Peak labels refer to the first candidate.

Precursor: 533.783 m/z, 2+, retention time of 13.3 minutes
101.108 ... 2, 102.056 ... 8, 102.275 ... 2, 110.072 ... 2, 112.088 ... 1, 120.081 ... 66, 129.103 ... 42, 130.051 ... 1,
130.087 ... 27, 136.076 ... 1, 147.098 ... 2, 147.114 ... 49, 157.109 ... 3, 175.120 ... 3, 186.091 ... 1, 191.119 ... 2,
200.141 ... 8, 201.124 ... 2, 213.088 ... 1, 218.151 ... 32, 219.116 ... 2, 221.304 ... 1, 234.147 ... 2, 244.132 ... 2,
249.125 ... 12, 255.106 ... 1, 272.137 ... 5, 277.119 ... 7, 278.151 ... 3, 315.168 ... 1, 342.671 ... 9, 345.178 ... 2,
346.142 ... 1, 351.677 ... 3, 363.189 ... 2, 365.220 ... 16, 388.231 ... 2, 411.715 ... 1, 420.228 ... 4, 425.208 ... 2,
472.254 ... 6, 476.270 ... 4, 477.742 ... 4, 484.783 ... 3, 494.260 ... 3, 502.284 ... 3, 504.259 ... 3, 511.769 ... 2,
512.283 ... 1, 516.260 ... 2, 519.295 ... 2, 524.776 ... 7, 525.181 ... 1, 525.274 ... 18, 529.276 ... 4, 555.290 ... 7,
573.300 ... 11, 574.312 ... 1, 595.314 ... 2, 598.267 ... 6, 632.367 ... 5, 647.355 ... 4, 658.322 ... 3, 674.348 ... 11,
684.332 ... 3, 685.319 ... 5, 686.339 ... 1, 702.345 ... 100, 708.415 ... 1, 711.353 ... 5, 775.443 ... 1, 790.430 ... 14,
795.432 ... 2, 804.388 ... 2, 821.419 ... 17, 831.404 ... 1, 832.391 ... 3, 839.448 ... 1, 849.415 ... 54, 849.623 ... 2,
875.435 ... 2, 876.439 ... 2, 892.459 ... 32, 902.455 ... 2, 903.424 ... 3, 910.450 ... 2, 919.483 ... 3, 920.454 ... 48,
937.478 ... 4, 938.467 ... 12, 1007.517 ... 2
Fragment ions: 147.114 y1 +K | 218.151 y2 +A | 365.220 y3 +F | 494.260 y4 +E | 595.314 y5 +T | 795.432 y7 +SL | 910.450 y8 +D | 272.137 b2 +RD | 472.254 b4 +SL | 573.300 b5 +T | 702.345 b6 +E | 351.677 b6^2+ | 849.415 b7 +F | 425.208 b7^2+ | 920.454 b8 +A | 129.103 y1-18 | 130.087 y1-17 | 200.141 y2-18 | 201.124 y2-17 | 555.290 b5-18 | 278.151 b5-18^2+ | 684.332 b6-18 | 685.319 b6-17 | 342.671 b6-18^2+ | 831.404 b7-18 | 832.391 b7-17 | 903.424 b8-17 | 674.348 a6 | 821.419 a7 | 892.459 a8 | 524.776 prec-18^2+ | 525.274 prec-17^2+ | 191.119 internal FA-28 | 219.116 internal FA | 249.125 internal EF-28 | 277.119 internal EF | 101.108 immonium K | 102.056 immonium E | 112.088 immonium R-17 | 120.081 immonium F
Leading candidate: RDSLTEFAK (prob. 0.99)
Elemental formula: C46H75N13O16
Explained intensity: 82%
Backbone bonds with an ion: 7 of 8
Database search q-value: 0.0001
From protein: Aspartyl/glutamyl-tRNA amidotransferase subunit B-related protein (DEACI_1271, A0A8S0Y0U8)
Residues: 63-71
Residues whose order the peaks leave open: S3-L4

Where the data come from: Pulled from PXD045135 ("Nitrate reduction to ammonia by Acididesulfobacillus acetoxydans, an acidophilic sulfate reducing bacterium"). The material is from Acididesulfobacillus acetoxydans. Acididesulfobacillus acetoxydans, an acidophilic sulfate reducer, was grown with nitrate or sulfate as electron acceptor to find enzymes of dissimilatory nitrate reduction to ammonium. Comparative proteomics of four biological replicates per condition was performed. Sample conditions: strain: DSM 29876; material: cells; medium: anoxic basal medium with glycerol and yeast extract; time: mid-exponential phase; treatment: nitrate as electron acceptor (20 mM nitrate). Digestion enzyme: trypsin. Fragmentation: HCD; instrument: Orbitrap Exploris 480.